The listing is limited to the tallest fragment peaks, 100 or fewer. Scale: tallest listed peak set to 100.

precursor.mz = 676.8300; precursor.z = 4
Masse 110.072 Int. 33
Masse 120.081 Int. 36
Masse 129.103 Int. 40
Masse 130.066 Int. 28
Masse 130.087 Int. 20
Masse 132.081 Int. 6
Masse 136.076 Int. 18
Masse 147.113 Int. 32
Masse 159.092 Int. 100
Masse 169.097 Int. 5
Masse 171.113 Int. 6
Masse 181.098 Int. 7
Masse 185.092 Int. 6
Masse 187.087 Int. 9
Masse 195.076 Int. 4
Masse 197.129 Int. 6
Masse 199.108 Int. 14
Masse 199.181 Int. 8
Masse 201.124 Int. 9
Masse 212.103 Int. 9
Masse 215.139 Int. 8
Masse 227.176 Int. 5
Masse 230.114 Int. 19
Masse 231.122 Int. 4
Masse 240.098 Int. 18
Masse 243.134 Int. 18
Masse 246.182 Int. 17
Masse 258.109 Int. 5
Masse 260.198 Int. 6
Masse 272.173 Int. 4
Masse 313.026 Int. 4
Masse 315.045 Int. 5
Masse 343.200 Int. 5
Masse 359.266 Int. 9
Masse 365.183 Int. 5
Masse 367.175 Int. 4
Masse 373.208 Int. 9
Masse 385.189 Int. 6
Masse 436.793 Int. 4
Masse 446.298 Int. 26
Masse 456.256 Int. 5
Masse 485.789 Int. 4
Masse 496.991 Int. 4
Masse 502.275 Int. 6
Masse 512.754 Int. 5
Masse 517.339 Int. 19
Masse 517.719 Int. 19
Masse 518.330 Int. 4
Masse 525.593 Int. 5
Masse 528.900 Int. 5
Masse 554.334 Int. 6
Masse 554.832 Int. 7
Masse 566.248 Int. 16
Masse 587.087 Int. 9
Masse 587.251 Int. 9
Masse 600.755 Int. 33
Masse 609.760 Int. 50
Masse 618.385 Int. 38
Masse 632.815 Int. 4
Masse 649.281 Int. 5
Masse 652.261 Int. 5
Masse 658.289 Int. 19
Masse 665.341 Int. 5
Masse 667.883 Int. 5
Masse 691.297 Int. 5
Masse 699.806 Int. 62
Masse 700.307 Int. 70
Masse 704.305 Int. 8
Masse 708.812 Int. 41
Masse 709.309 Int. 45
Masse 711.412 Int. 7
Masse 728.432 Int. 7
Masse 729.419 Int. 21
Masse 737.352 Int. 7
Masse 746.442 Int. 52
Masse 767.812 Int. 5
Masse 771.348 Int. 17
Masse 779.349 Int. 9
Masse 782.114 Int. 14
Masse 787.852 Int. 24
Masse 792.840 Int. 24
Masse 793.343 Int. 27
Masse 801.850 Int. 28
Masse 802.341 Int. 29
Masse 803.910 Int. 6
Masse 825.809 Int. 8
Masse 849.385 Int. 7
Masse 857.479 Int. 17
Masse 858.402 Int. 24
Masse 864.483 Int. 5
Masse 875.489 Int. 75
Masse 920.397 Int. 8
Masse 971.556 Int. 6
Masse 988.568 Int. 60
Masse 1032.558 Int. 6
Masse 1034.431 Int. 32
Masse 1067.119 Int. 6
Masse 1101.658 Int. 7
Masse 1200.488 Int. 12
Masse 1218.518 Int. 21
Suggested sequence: TQEHAHSENPSPTWILEQTASLVK at M+1 90%
Mods: none | Monoisotopic mass: 2702.3300 Da | Protein match: Protein YAE1 homolog (YAE1, Q9NRH1) | Taxon: Homo sapiens | Observed mass: 2703.291 Da (M+1 peak)
Interpreted peaks:
* 110.072 = imm H
* 129.103 = y1-H2O
* 130.087 = y1-NH3
* 147.113 = y1
* 159.092 = imm W
* 171.113 = PT-CO internal
* 181.098 = PT-H2O internal
* 185.092 = PS internal
* 199.108 = PT internal
* 199.181 = IL-CO internal
* 201.124 = SL internal
* 212.103 = b2-H2O
* 215.139 = y4-NH3++
* 227.176 = IL internal
* 230.114 = b2
* 240.098 = b4-NH3++
* 243.134 = LE internal
* 246.182 = y2
* 258.109 = QE internal
* 359.266 = y3
* 367.175 = PTW-H2O internal
* 373.208 = TASL internal
* 385.189 = PTW internal
* 446.298 = y4
* 485.789 = y9-H2O++
* 517.339 = y5
* 517.719 = b9++
* 566.248 = b10++
* 600.755 = b11-H2O++
* 609.760 = b11++
* 618.385 = y6
* 649.281 = b12-H2O++
* 658.289 = b12++
* 699.806 = b13-H2O++
* 700.307 = b13-NH3++
* 704.305 = b6
* 708.812 = b13++
* 709.309 = b13++ 13C
* 728.432 = y7-H2O
* 729.419 = y7-NH3
* 746.442 = y7
* 792.840 = b14-H2O++
* 793.343 = b14-NH3++
* 801.850 = b14++
* 849.385 = b15-H2O++
* 857.479 = y8-H2O
* 858.402 = b15++
* 875.489 = y8
* 920.397 = b8
* 988.568 = y9
* 1034.431 = b9
* 1101.658 = y10
* 1218.518 = b11

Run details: Sample from Homo sapiens. Proteins were proteolysed with trypsin. Frag. method: HCD.